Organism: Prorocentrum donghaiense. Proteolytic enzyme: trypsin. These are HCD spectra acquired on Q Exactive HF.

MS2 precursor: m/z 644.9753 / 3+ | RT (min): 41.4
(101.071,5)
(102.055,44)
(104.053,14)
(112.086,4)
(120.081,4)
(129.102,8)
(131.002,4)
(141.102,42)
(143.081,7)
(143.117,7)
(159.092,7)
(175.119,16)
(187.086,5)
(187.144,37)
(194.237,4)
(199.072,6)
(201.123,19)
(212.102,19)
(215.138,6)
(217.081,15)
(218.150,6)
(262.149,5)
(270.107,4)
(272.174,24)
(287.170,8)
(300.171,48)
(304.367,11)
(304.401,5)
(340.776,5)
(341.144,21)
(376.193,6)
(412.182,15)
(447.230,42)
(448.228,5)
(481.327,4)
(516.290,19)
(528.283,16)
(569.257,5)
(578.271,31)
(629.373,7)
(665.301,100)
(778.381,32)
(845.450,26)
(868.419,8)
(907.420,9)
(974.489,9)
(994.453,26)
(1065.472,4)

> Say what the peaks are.
665.30 [y6], 300.17 [b2], 102.06 [immonium E], 447.23 [y4], 778.38 [y7], 578.27 [y5], 994.45 [y9], 272.17 [a2], 341.14 [internal-PNE], 212.10 [internal-PN], 201.12 [internal-IS], 175.12 [y1], 528.28 [b4], 412.18 [internal-PNEA], 217.08 [internal-SE], 104.05 [immonium M], 907.42 [y8], 868.42 [b7], 159.09 [immonium W], 199.07 [internal-SE-H2O], 376.19 [y3], 262.15 [y2], 112.09 [immonium R-NH3]

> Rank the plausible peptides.
IWLDPNEASEISMANSR [0.99]